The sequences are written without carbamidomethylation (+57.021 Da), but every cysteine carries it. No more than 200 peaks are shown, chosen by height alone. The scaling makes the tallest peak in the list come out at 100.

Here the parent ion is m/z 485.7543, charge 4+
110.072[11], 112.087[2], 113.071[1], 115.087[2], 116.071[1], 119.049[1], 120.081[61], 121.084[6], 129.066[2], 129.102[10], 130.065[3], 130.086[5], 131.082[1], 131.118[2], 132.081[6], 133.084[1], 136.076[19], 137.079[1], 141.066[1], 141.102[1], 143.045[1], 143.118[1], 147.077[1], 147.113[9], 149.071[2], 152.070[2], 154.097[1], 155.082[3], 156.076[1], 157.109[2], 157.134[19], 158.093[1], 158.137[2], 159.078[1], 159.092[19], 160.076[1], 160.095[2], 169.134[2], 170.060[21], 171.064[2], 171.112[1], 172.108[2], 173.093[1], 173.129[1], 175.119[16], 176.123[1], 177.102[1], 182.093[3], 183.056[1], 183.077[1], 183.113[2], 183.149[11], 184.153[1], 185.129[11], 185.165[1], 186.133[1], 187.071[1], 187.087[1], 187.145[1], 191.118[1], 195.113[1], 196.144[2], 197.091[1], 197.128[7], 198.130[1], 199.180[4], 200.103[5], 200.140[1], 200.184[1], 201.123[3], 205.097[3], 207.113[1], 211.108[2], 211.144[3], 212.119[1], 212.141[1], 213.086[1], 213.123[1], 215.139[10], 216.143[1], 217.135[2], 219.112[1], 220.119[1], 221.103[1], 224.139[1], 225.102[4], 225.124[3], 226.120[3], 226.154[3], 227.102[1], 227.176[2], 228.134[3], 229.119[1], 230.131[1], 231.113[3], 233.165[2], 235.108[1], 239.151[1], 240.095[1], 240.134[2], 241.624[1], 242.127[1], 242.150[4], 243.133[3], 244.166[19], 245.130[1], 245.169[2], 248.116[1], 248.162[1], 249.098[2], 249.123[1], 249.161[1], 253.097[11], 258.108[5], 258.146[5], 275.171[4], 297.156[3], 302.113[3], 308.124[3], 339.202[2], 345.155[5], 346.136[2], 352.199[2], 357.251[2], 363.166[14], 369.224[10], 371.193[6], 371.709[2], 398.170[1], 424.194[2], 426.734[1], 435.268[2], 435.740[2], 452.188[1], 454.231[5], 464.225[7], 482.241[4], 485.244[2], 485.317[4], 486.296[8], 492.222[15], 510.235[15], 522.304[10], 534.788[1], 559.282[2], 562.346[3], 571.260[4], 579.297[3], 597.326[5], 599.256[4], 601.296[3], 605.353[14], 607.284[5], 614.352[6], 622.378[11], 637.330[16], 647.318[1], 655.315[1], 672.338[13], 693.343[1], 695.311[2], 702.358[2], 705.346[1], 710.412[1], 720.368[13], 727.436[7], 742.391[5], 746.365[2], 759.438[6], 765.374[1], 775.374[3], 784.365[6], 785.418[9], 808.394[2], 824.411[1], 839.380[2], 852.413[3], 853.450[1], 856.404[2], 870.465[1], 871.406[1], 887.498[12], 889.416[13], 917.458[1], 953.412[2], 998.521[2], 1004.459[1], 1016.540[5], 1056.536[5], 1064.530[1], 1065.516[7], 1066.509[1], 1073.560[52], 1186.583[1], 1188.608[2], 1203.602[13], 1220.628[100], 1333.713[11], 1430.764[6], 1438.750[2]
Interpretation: QAYFPIFGEQHPRPPR
Confidence: confident, 99%
Modified residues: none; Molecular formula: C91H130N26O22; Monoisotopic mass: 1938.9853 Da; Precursor error: +1.4 ppm; Explained intensity: 53%; Backbone bonds with an ion: 12 of 15; Observed mass: 1938.988 Da; Order taken from the database: Q1-A2, P12-R13
Matched peaks:
110.072 → imm. H
112.087 → imm. R-17
120.081 → imm. F
121.084 → imm. F iso1
136.076 → imm. Y
137.079 → imm. Y iso1
157.109 → y1-18
158.093 → y1-17
159.078 → internal GE-28
172.108 → a2
175.119 → y1
176.123 → y1 iso1
177.102 → internal FG-28
182.093 → b2-18
183.077 → b2-17
183.149 → internal PI-28
184.153 → internal PI-28 iso1
187.071 → internal GE
195.113 → internal PP
200.103 → b2
205.097 → internal FG
207.113 → internal AY-28
211.144 → internal PI
217.135 → internal FP-28
235.108 → internal AY
245.130 → internal FP
258.108 → internal EQ
345.155 → b3-18
346.136 → b3-17
352.199 → y3-17
363.166 → b3
369.224 → y3
371.709 → y6-17^2
435.740 → y7-17^2
452.188 → internal GEQH
482.241 → a4
492.222 → b4-18
510.235 → b4
579.297 → a5
605.353 → y5-17
607.284 → b5
622.378 → y5
672.338 → internal PIFGEQ
702.358 → b6-18
720.368 → b6
759.438 → y6
870.465 → y7-17
887.498 → y7
998.521 → y8-18
1016.540 → y8
1056.536 → y9-17
1073.560 → y9
1203.602 → y10-17
1220.628 → y10
1333.713 → y11
1430.764 → y12

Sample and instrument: Organisms in this study: Spodoptera frugiperda and Trichoplusia ni. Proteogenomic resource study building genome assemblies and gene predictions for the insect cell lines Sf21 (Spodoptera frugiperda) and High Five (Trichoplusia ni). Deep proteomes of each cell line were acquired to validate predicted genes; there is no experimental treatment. Sample conditions: strain: Sf21; material: cells; extract: tryptic peptides, high pH reversed-phase prefractionated; method: MaxQuant Andromeda peak list, HCD FTMS. Enzyme used for proteolysis: trypsin. Note that fragments of known charge are reported as if singly charged.